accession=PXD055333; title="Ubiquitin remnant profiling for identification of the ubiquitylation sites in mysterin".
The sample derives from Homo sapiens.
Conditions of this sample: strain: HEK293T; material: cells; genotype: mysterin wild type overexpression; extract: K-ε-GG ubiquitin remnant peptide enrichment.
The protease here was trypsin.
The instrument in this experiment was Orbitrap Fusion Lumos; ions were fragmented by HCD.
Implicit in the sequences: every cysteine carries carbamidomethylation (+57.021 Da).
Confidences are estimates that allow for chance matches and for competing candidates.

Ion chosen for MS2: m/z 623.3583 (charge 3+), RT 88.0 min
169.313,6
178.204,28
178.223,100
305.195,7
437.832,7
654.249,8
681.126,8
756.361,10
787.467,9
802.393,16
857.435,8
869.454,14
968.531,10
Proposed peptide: K(gg)QNVDGLVLDTLAVIR
Confidence: strong
Close rivals: none
Theoretical neutral mass: 1867.0527 Da | Error: +0.2 ppm | Share of listed intensity explained: 19% | Source protein: RING finger and SPRY domain-containing protein 1 (RSPRY1, Q96DX4) | Protein positions: 97-112 | Residues the ladder does not order: K1-G6, D10-R16
Identified fragments: b6+ at 756.36, y7+ at 787.47, b7+ at 869.45, b8+ at 968.53